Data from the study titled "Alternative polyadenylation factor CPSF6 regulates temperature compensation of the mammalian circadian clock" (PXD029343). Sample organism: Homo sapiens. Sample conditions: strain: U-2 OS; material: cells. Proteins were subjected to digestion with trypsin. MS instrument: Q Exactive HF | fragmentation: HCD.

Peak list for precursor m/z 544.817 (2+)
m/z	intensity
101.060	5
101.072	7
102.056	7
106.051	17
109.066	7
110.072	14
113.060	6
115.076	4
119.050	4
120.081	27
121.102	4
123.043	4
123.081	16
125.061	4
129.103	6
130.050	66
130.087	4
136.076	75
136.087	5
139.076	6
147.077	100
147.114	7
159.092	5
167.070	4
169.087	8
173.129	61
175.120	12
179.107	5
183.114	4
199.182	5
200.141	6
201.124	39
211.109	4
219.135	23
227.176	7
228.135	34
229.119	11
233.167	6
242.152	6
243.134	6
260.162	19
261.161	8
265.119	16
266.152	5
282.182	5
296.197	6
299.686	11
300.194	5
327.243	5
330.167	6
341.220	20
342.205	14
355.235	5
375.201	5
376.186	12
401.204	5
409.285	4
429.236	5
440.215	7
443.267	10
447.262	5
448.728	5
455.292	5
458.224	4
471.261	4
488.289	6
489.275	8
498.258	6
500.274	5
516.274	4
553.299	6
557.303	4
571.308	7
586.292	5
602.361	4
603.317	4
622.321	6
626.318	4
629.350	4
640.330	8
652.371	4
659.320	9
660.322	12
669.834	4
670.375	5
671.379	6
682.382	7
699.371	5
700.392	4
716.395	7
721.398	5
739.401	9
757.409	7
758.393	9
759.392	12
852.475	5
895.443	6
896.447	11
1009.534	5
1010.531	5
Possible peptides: {"SIVSELAGLLS": "99%"}
PTMs: none
Chemical formula: C48H85N11O17
Calculated monoisotopic mass: 1087.6125 Da
Backbone bonds with an ion: 8 of 10
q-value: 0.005
From protein: Signal transducer and activator of transcription 3 (STAT3, P40763)
Measured neutral mass: 1087.619 Da
Specificity: one end was not made by the enzyme
Fragment annotation: 173.129 [a2] | 201.124 [b2] | 219.135 [y2] | 106.051 [y1] | 739.401 [b8-H2O] | 102.056 [imm. E] | 682.382 [b7-H2O] | 757.409 [b8] | 498.258 [b5-H2O] | 282.182 [b3-H2O] | 300.194 [b3] | 852.475 [b9-H2O] | 183.114 [b2-H2O] | 516.274 [b5] | 700.392 [b7] | 629.350 [b6]